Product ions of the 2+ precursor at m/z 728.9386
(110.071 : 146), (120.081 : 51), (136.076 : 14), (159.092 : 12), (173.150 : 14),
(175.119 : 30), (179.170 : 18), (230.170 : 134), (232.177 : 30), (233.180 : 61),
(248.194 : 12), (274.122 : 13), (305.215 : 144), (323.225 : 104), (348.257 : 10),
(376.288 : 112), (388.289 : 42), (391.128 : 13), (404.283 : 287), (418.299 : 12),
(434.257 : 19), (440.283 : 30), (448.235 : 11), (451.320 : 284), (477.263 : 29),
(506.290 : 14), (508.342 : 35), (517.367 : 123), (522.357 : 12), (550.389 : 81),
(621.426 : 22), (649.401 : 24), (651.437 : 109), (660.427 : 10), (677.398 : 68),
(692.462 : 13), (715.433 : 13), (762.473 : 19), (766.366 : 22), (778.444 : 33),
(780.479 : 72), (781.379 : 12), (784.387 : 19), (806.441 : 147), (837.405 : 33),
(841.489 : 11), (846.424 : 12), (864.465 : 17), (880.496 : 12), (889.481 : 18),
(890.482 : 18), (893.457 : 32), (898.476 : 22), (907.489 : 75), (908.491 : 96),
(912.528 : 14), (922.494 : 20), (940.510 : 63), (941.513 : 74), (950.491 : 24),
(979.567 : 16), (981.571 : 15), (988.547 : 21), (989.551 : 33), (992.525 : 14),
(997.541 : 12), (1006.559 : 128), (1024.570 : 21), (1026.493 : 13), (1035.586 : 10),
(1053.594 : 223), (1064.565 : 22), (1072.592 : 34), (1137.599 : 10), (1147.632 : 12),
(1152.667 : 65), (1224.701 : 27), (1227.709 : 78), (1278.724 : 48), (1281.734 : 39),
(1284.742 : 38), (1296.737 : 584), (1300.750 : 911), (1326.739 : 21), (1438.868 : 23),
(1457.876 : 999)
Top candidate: [TMTpro]-VLC[Carbamidomethyl]ETVK[TMTpro] - almost certain
Chemical formula: C52[13C]14H115N11[15N]4O18S | Monoisotopic mass: 1455.8616 Da | Precursor error: +0.7 ppm | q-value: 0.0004 | Precursor neutral mass: 1455.863 Da
Interpreted peaks: cleaved tag = 305.215, a1 = 376.288, int. C[Carbamidomethyl]ET = 391.128, b1 = 404.283, y1 = 451.320, b2 = 517.367, y2 = 550.389, a3 = 649.401, y3 = 651.437, b3 = 677.398, y4-H2O = 762.473, a4 = 778.444, y4 = 780.479, b4 = 806.441, b5-H2O = 889.481, b5-H2O isotope = 890.482, b5 = 907.489, y5-H2O = 922.494, y5 = 940.510, y5 isotope = 941.513, b6-H2O = 988.547, b6 = 1006.559, y6-H2O = 1035.586, y6 = 1053.594

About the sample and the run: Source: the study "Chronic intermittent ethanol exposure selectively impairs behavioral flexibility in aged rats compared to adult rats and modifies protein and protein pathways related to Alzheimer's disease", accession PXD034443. Organism(s): Rattus norvegicus. Conditions of this sample: material: hippocampus; time: young adult (8 weeks old at start); tmt mix: ethanol gavage and water gavage rats; fraction: 7. Digestion of the proteins employed trypsin. The data come from Q Exactive HF.